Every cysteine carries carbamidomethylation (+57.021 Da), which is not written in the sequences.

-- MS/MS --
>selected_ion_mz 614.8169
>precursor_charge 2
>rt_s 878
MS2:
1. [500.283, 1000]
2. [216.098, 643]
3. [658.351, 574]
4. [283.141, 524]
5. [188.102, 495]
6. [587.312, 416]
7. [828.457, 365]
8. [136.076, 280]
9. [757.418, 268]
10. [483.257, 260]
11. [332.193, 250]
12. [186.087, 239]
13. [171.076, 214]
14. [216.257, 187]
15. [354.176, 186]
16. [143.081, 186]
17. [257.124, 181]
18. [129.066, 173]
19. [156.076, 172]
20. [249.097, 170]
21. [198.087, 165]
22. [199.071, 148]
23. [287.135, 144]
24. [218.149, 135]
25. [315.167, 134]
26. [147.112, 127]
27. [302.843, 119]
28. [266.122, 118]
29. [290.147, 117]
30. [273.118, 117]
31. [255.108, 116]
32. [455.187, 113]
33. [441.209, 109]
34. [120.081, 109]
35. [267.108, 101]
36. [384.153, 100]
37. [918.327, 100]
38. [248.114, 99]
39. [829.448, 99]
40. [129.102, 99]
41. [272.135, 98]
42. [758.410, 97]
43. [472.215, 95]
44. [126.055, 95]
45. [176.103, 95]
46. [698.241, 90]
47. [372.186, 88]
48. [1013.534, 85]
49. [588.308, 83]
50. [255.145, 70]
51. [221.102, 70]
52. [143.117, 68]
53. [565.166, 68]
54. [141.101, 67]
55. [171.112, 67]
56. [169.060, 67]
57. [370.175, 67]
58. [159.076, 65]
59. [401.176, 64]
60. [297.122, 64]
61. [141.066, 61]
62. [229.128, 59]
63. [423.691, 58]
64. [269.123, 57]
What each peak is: {"y1-H2O+": 129.102, "internal TG-H2O": 141.066, "internal AV-CO": 143.117, "y1+": 147.112, "internal TG": 159.076, "internal AV": 171.112, "internal GQ": 186.087, "a2+": 188.102, "b2-H2O+": 198.087, "b2-NH3+": 199.071, "b2+": 216.098, "y2+": 218.149, "b3-H2O+": 255.108, "internal GQA": 257.124, "internal TGQ-H2O": 269.123, "b3+": 273.118, "internal PAN": 283.141, "internal TGQ": 287.135, "y3-NH3+": 315.167, "y3+": 332.193, "internal PANA": 354.176, "b4-NH3+": 384.153, "b4+": 401.176, "b5-NH3+": 455.187, "b5+": 472.215, "y5-NH3+": 483.257, "y5+": 500.283, "y6+": 587.312, "y7+": 658.351, "y8+": 757.418, "y9+": 828.457, "y11+": 1013.534}
Leading candidate: NTGQAVASPANAK (0.99)
Modified residues: none
Chemical formula: C50H85N17O19
Precursor error: -1.2 ppm
Share of listed intensity explained: 67%
Bonds covered: 10 of 12
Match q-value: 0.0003
Protein match: X8 domain-containing protein (PROFUN_02127, A0A2P6NZ70)
Position in protein: 564-576

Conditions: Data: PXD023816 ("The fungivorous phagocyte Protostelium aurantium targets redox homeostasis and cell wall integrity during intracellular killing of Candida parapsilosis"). The study's record names Lodderomyces parapsilosis and Planoprotostelium fungivorum. Recorded for this sample: material: amoeba trophozoite cytoplasmic granules; medium: 2 mM phosphate buffer with Candida parapsilosis as food; extract: 2% acetic acid extract of membrane pellet, 10 kDa concentrated. Proteins were proteolysed with trypsin. Instrument of acquisition: Q Exactive HF.